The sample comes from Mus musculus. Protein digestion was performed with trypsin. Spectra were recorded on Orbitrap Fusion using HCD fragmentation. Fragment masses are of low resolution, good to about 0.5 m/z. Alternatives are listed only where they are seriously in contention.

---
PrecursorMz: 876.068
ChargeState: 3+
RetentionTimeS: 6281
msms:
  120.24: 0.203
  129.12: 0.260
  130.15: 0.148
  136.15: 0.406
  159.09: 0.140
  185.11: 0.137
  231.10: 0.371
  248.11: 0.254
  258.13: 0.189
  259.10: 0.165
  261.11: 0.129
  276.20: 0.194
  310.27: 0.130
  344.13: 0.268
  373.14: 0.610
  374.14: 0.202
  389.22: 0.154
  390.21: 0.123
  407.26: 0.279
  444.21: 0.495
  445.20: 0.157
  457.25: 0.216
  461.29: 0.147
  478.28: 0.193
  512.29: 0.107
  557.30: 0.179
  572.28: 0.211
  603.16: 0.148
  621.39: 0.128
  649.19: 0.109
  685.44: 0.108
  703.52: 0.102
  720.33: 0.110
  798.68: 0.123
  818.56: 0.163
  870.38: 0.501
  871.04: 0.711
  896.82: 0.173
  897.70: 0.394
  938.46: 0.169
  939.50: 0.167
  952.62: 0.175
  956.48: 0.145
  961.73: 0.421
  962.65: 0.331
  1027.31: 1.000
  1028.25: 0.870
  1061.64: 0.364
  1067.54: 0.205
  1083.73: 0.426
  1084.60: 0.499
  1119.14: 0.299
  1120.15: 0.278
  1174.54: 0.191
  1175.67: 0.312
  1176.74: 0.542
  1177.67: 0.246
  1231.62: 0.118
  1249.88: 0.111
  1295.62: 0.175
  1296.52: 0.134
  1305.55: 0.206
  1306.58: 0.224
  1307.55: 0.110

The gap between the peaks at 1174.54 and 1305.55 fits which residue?
Subtraction gives 131.01, which matches the residue mass of methionine (M) (131.04).

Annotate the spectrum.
{"immonium F": 120.24, "y1-H2O": 129.12, "immonium Y": 136.15, "a2": 248.11, "b2-H2O": 258.13, "b2": 276.20, "y2": 310.27, "b3-NH3": 373.14, "b3-NH3 iso1": 374.14, "b4-NH3": 444.21, "b4-NH3 iso1": 445.20, "b4": 461.29, "y12 3+": 512.29, "b5-NH3": 557.30, "precursor-H2O 3+": 870.38, "y14 2+": 896.82, "y7-H2O": 938.46, "y15-H2O 2+": 952.62, "y7": 956.48, "y15 2+": 961.73, "y8 or y16 2+": 1027.31, "y17 2+": 1083.73, "y18 2+": 1119.14, "y9": 1174.54, "b20-H2O 2+": 1231.62, "y20 2+": 1249.88, "y10": 1305.55}

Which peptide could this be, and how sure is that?
QFNALMEMQEVMFAEMRETYK [secure]

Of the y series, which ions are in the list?
y2, y7, y9, y10, y12, y14, y15, y17, y18 and y20.

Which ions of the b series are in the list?
b2 and b4.

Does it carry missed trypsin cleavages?
1 skipped, after R17.